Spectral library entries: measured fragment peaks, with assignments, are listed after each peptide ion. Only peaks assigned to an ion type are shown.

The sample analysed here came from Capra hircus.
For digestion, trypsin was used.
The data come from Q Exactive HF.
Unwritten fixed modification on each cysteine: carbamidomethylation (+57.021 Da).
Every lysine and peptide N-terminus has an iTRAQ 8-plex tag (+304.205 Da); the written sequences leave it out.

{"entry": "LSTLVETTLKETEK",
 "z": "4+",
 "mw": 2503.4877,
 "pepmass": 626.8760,
 "peak_list": [[606.372, 1000, "b3"], [588.362, 928, "b3-H2O"], [719.456, 885, "b4"], [418.293, 654, "b1"], [451.314, 503, "y1"], [305.208, 451, "cleaved tag"], [487.315, 339, "b2-H2O"], [818.524, 321, "b5"], [102.055, 319, "imm(E)"], [505.323, 293, "b2"], [562.346, 291, "y2-H2O"], [701.446, 280, "b4-H2O"], [681.404, 269, "y3"], [580.357, 263, "y2"], [810.446, 237, "y4"], [621.875, 172, "y5++"], [229.118, 167, "int(VE)"], [185.093, 155, "int(TT-H2O)"], [678.422, 144, "y6++"], [947.568, 129, "b6"], [792.435, 128, "y4-H2O"], [675.433, 121, "int(LKE)"], [578.377, 114, "a3"], [779.470, 113, "y8++"], [728.936, 108, "y7++"], [843.992, 102, "y9++"], [203.102, 94, "int(TT)"]]}
Conf.: high

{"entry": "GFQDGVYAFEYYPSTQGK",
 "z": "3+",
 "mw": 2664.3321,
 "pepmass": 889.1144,
 "peak_list": [[136.076, 1000, "imm(Y)"], [908.475, 559, "b6"], [809.405, 294, "b5"], [921.525, 281, "y6"], [1142.575, 225, "b8"], [508.336, 207, "y2"], [1071.540, 191, "b7"], [752.384, 151, "b4"], [880.480, 148, "a6"], [277.118, 103, "int(FE)"], [824.479, 94, "y5"], [451.315, 73, "y1"], [637.361, 69, "b3"], [509.293, 67, "b2"], [191.119, 67, "int(AF-CO)"], [737.437, 65, "y4"], [1418.676, 62, "b10"], [636.397, 59, "y3"], [219.113, 58, "int(AF)"], [461.266, 58, "y6++"], [362.229, 54, "b1"], [157.097, 52, "int(GV)"], [268.129, 52, "int(PST-H2O)"], [185.092, 49, "int(PS)"], [235.107, 47, "int(YA)"], [305.209, 46, "cleaved tag"], [619.372, 44, "y3-NH3"], [1084.596, 35, "y7"], [249.124, 34, "int(FE-CO)"], [1289.637, 33, "b9"], [1043.542, 33, "a7"], [481.303, 30, "a2"], [167.082, 27, "int(PS-H2O)"], [207.113, 25, "int(YA-CO)"], [348.155, 25, "int(AFE)"], [1114.576, 23, "a8"], [102.055, 22, "imm(E)"], [286.140, 22, "int(PST)"], [414.199, 22, "int(PSTQ)"]]}
Conf.: high

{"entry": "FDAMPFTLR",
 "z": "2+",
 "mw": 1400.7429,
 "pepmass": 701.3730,
 "peak_list": [[835.450, 1000, "y7"], [175.119, 705, "y1"], [567.304, 471, "b2"], [633.373, 448, "y5"], [638.342, 426, "b3"], [769.380, 377, "b4"], [950.480, 339, "y8"], [346.177, 338, "int(PFT)"], [616.348, 271, "y5-NH3"], [245.129, 195, "int(PF)"], [452.280, 172, "b1"], [217.134, 165, "int(PF-CO)"], [328.165, 165, "int(PFT-H2O)"], [104.053, 148, "imm(M)"], [424.282, 134, "a1"], [764.410, 132, "y6"], [158.093, 126, "y1-NH3"], [215.140, 125, "int(TL)"], [288.204, 120, "y2"], [372.225, 119, "y3-NH3"], [112.087, 114, "imm(R-NH3)"], [187.145, 105, "int(TL-CO)"], [271.177, 83, "y2-NH3"], [317.192, 76, "y5++"], [389.252, 76, "y3"], [610.344, 76, "a3"], [741.389, 65, "a4"], [933.464, 63, "y8-NH3"], [459.260, 61, "int(PFTL)"], [536.319, 59, "y4"], [249.122, 51, "int(FT)"]]}
Conf.: high

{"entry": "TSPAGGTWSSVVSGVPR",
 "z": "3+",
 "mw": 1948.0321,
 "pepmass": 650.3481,
 "peak_list": [[159.091, 1000, "imm(W)"], [614.362, 562, "y6"], [515.292, 474, "y5"], [255.144, 314, "y2-NH3"], [493.287, 313, "b2"], [876.471, 298, "b7"], [800.458, 273, "y8"], [272.172, 271, "y2"], [887.495, 270, "y9"], [775.421, 260, "b6"], [858.459, 258, "b7-H2O"], [713.431, 216, "y7"], [475.277, 189, "b2-H2O"], [428.261, 173, "y4"], [175.119, 167, "y1"], [1073.571, 142, "y10"], [159.075, 121, "int(GT)"], [661.381, 110, "b4"], [1218.590, 97, "b10-H2O"], [848.477, 91, "a7"], [112.087, 81, "imm(R-NH3)"], [169.097, 76, "int(PA)"], [406.254, 74, "b1"]]}
Conf.: high

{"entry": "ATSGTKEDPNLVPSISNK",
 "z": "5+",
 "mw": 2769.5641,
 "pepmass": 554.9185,
 "peak_list": [[699.884, 1000, "b8++"], [451.315, 884, "y1"], [305.209, 710, "cleaved tag"], [805.432, 608, "b10++"], [376.245, 569, "b1"], [652.390, 519, "y3"], [691.373, 295, "b8-NH3++"], [477.296, 277, "b2"], [325.188, 275, "int(PNL)"], [577.851, 228, "b6++"], [565.360, 211, "y2"], [102.055, 208, "imm(E)"], [642.370, 193, "b7++"], [690.879, 179, "b8-H2O++"], [949.556, 169, "y6"], [852.501, 168, "y5"]]}
Conf.: high

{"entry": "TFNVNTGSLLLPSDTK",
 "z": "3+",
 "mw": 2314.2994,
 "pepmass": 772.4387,
 "peak_list": [[851.474, 1000, "y5"], [667.372, 786, "b3"], [1107.569, 717, "b8-H2O"], [766.436, 601, "b4"], [1125.580, 443, "b8"], [880.478, 413, "b5"], [552.361, 390, "y2"], [754.423, 285, "y4"], [451.314, 284, "y1"], [406.255, 240, "b1"], [426.240, 238, "y5++"], [1238.667, 209, "b9"], [553.327, 163, "b2"], [157.097, 139, "int(PS-CO)"], [305.209, 130, "cleaved tag"], [1220.657, 124, "b9-H2O"], [1038.553, 121, "b7"], [1097.588, 104, "a8"], [964.562, 102, "y6"], [185.092, 99, "int(PS)"], [981.525, 97, "b6"], [738.443, 95, "a4"], [216.099, 84, "int(NT)"], [833.473, 74, "y5-H2O"], [300.120, 74, "int(PSD)"], [1351.739, 67, "b10"], [1210.660, 65, "a9"], [159.076, 45, "int(TG)"], [198.088, 44, "int(NT-H2O)"]]}
Conf.: high